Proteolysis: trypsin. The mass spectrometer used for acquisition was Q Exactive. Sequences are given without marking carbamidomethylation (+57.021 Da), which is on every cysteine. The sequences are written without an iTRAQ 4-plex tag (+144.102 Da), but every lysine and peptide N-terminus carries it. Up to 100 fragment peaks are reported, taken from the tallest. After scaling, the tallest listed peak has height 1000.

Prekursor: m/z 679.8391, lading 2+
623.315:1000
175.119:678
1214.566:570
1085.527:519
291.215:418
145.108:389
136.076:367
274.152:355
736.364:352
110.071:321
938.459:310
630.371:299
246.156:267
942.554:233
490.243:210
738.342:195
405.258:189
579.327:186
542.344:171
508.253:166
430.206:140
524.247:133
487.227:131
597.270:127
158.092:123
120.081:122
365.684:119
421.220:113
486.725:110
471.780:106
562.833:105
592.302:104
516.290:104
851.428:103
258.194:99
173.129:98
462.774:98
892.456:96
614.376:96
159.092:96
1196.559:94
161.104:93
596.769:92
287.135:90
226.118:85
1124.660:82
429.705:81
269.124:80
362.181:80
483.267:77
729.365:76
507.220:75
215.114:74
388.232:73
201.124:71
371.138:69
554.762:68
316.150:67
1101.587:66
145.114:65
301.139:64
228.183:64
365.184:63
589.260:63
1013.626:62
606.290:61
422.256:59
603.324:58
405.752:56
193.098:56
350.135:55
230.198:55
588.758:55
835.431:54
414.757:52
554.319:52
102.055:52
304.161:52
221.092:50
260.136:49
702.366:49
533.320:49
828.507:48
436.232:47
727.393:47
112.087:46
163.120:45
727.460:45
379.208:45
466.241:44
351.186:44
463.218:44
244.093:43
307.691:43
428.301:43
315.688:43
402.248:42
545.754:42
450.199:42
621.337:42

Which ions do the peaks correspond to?
Imm-E	102.055
Imm-R-NH3	112.087
Imm-F	120.081
Imm-Y	136.076
intact tag	145.108
y(1)-NH3	158.092
int(SI-CO)	173.129
y(1)	175.119
int(GY-CO)	193.098
int(SI)	201.124
int(GY)	221.092
a(1)	246.156
b(1)	274.152
y(2)-NH3	287.135
y(2)	304.161
int(SID)	316.150
int(GYE)	350.135
b(2)	421.220
y(3)-NH3	450.199
int(FSID)	463.218
b(3)-H2O	490.243
y(4)-NH3	507.220
b(3)	508.253
y(4)	524.247
b(4)-H2O	603.324
y(5)-NH3	606.290
b(4)	621.337
y(5)	623.315
b(5)	736.364
y(6)	738.342
b(6)	835.431
y(7)	851.428
b(7)	892.456
y(8)	938.459
y(9)	1085.527

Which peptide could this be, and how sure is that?
EFSIDVGYER
Confidence: confident
Also possible: n/a

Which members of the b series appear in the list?
b1, b2, b3, b4, b5, b6 and b7.

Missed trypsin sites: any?
Missed sites: 0.